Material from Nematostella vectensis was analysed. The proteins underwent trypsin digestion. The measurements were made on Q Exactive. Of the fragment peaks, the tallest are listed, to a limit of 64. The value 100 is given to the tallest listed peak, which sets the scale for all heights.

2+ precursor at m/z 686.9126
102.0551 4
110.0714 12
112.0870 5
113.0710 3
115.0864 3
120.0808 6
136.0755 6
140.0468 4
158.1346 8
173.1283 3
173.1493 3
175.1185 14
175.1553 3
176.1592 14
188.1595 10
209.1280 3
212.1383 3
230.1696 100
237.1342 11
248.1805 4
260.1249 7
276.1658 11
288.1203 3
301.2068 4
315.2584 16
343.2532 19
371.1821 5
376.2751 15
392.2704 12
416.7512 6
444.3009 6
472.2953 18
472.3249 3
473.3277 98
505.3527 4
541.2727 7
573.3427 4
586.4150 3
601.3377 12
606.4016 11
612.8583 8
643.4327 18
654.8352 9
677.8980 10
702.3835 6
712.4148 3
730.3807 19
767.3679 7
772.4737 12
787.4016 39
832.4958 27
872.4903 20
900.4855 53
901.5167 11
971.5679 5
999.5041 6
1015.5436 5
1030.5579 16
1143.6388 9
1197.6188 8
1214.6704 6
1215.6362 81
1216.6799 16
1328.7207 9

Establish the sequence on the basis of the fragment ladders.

The precursor at m/z 686.9126, charge 2+, has a neutral mass of 1371.811 Da.

With water plus a proton (19.018) as the starting point, the y ladder from the C-terminus reads:
y1 376.2751: +357.2573 = K(+229.16)
y2 473.3277: +97.0526 = P
y3 586.4150: +113.0873 = L/I
y4 643.4327: +57.0177 = G
y5 772.4737: +129.0410 = E
y6 901.5167: +129.0430 = E
y7 1030.5579: +129.0412 = E
Difference between MH+ and the last y ion: 342.26 = L/I with the terminal +229.16

b series from the N-terminal end, starting value H+ (1.007):
b1 343.2532: +342.2459 = L/I with the terminal +229.16
b2 472.2953: +129.0421 = E
b3 601.3377: +129.0424 = E
b4 730.3807: +129.0430 = E
b5 787.4016: +57.0209 = G
b6 900.4855: +113.0839 = L/I
Remaining mass between the last b ion and MH+ - H2O: 454.32 = a gap, perhaps K(+229.16) + P

The matched peptide reads (tmt)-LEEEGLPK(tmt) and has a calculated mass of 1371.802 Da. The masses do not tell L from I, so that choice is not read from the ladders.

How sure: 90%
Peaks accounted for:
ion	m/z
y1 +K(tmt)	376.2751
y2 +P	473.3277
y3 +L	586.4150
y4 +G	643.4327
y5 +E	772.4737
y6 +E	901.5167
y7 +E	1030.5579
b1 +(tmt)-L	343.2532
b2 +E	472.2953
b3 +E	601.3377
b4 +E	730.3807
b5 +G	787.4016
b6 +L	900.4855
a1	315.2584
a2	444.3009
a3	573.3427
a4	702.3835
a6	872.4903
p-H2O++	677.8980
immonium E	102.0551
whole tag	230.1696